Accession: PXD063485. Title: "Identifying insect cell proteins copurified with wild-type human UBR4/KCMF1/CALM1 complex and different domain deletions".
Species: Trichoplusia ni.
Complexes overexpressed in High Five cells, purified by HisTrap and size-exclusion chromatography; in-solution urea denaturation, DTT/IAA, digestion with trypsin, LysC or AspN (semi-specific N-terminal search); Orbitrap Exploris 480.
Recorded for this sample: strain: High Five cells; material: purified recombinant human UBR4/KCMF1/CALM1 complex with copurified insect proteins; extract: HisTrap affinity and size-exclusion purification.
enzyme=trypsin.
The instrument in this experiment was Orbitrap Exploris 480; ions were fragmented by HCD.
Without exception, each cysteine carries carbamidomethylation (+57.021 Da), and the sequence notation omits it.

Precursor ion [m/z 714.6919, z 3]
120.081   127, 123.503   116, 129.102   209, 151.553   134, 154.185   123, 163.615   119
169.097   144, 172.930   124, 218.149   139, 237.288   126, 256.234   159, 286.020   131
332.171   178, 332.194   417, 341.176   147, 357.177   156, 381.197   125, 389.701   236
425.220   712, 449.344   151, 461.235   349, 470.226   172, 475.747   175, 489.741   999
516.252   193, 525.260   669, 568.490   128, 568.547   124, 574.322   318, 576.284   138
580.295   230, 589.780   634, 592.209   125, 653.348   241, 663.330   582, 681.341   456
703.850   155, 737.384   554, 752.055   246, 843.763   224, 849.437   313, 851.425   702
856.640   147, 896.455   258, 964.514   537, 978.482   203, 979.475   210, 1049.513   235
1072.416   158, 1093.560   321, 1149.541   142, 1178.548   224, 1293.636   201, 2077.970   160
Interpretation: THRGQTPAEAELNYLENAK
Estimated confidence: 99%
Theoretical neutral mass: 2141.0501 Da
Precursor error: +1.7 ppm
Bonds covered: 13 of 18
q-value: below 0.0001
Species: Trichoplusia ni
Stretches of unproven order: T1-Q5, A18-K19
Fragment matches: y1-H2O (129.102); int(PA) (169.097); y2 (218.149); b6-H2O 2+ (332.171); y3 (332.194); b6 2+ (341.176); int(ELN) (357.177); b7 2+ (389.701); b8 2+ (425.220); y4 (461.235); b9 2+ (489.741); b10-H2O 2+ (516.252); b10 2+ (525.260); y5 (574.322); b5 (580.295); b11 2+ (589.780); a6 (653.348); b6-H2O (663.330); b6 (681.341); y6 (737.384); b8 (849.437); y7 (851.425); y8 (964.514); b9 (978.482); b10 (1049.513); y9 (1093.560); b11 (1178.548); y11 (1293.636)